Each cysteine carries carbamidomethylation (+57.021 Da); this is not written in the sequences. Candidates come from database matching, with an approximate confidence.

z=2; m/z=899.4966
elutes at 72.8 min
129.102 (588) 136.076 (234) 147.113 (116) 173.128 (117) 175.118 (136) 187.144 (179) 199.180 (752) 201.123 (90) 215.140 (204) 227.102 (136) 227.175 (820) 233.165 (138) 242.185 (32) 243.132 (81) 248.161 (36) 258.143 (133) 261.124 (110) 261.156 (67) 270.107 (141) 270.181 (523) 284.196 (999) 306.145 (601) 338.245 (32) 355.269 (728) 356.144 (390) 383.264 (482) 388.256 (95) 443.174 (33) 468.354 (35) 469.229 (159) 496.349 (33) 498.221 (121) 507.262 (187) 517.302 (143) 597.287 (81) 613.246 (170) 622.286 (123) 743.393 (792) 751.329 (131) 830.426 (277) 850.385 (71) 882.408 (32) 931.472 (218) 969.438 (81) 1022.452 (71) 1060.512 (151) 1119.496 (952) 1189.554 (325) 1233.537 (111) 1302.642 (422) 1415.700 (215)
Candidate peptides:
- LLGVILEETSPEELQK, probability 99%
Modifications: none; Elemental formula: C80H136N18O28; Theoretical neutral mass: 1796.9771 Da; Error: +0.8 ppm; Intensity explained: 68%; Bonds covered: 12 of 15; Observed mass: 1796.979 Da; Order not fixed by the main ion series: P11-E12, L14-Q15
Fragment annotation: 129.102 is y1-H2O, 147.113 is y1, 199.180 is a2, 215.140 is internal LE-CO, 227.102 is internal PE, 227.175 is b2, 243.132 is internal LE, 258.143 is y2-NH3, 270.181 is internal LGV, 284.196 is b3, 355.269 is a4, 356.144 is internal PEE, 383.264 is b4, 388.256 is y3, 443.174 is internal SPEE, 468.354 is a5, 469.229 is internal PEEL, 496.349 is b5, 517.302 is y4, 597.287 is internal PEELQ, 743.393 is y6, 830.426 is y7, 931.472 is y8, 1060.512 is y9, 1189.554 is y10, 1302.642 is y11
Apparently also in the isolation window: TGFLFNPGDVEDCVTK [z=2] - 248.161 is y2, 306.145 is b3, 507.262 is y4, 622.286 is y5, 751.329 is y6, 1022.452 is y9, 1119.496 is y10, 1233.537 is y11

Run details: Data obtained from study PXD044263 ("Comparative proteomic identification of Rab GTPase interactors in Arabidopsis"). The sample analysed here came from Arabidopsis thaliana. Enzyme: trypsin. Tandem mass spectra were obtained on Q Exactive.